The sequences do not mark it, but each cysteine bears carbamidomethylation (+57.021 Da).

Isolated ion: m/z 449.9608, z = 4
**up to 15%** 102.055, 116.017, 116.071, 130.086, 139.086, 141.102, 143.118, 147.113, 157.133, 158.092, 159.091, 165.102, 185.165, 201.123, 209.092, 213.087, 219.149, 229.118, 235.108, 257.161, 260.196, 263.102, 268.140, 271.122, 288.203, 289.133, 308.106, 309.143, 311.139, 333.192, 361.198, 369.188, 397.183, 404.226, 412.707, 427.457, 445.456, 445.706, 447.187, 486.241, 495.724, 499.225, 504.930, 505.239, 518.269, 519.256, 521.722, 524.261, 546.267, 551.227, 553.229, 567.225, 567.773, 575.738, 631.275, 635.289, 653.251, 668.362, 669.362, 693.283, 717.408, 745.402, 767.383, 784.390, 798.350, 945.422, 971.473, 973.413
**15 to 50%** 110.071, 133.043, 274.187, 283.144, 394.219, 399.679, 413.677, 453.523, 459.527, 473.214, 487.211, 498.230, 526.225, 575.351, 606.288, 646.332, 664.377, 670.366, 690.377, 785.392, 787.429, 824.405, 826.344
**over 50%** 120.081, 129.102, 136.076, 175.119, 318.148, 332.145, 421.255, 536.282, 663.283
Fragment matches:
y3	421.255
y4	536.282
Imm-Y	136.076
b5	663.283
b5(2+)	332.145
Imm-F	120.081
y1	175.119
Imm-H	110.071
b6(2+)	413.677
y2	274.187
b4	526.225
y5	664.377
b6	826.344
y6	824.405
a4	498.230
Imm-C(cam)	133.043
b7(2+)	487.211
internal YF-CO	283.144
b10(3+)	459.527
y7(2+)	486.241
internal DF-CO	235.108
b7	973.413
y6(2+)	412.707
parent-NH3(4+)	445.706
b3	397.183
y2-NH3	257.161
y8(2+)	567.773
b8(2+)	567.225
a5	635.289
y1-NH3	158.092
parent-H2O(4+)	445.456
internal DF	263.102
b2	268.140
internal CK	289.133
a6	798.350
Imm-E	102.055
internal FC	308.106
a3	369.188
y3-NH3	404.226
y4-H2O	518.269
y4-NH3	519.256
a7	945.422
internal YF	311.139
internal FCKD	551.227
y7	971.473
b9(2+)	631.275
Peptide matches:
1. (pyro)-QREEHYFCKDFVR, confident, 99%
Modifications: cyclisation to pyroglutamate on the N-terminus
Chemical formula: C80H113N23O23S
Mass error: +2.3 ppm
Share of listed intensity explained: 58%
Backbone bonds with an ion: 11 of 12
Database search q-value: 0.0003
Source protein: ADP-ribose glycohydrolase MACROD1 (MACROD1, Q9BQ69)
Residues: 109-121
Measured neutral mass: 1795.814 Da

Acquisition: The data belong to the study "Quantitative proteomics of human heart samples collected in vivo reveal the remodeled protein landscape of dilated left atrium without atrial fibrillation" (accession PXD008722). The origin of the sample is Homo sapiens. Cleavage enzyme: trypsin. The mass spectrometer used was Q Exactive, with HCD as the fragmentation method.